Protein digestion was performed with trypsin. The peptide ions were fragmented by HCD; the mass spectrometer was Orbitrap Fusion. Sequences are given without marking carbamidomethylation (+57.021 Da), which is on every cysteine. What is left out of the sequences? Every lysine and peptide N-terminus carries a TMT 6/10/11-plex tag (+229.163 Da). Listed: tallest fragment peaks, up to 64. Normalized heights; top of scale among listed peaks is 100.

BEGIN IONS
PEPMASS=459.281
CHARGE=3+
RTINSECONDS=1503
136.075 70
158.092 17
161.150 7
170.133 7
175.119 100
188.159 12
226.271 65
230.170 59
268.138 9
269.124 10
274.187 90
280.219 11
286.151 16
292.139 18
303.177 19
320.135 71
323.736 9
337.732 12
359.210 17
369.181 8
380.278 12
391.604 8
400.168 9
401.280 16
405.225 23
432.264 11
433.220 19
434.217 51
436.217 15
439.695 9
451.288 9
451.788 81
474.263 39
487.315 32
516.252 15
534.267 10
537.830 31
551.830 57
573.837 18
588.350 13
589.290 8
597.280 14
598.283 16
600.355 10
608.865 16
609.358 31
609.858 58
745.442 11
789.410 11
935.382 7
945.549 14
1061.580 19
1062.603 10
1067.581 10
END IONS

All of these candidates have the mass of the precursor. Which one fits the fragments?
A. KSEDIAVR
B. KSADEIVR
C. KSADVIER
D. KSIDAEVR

KSIDAEVR, candidate D. Matches (b and y ions) = 5 for A, 5 for B, 3 for C and 9 for D.

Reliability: high
Matched peaks: y1 (175.12), y2 (274.19), y4 (474.26), y5 (589.29), y7 (789.41), b2²⁺ (337.73), b4²⁺ (451.79), b5²⁺ (487.32), b6²⁺ (551.83), y1-NH3 (158.09), y5-H2O²⁺ (286.15), cleaved tag (230.17)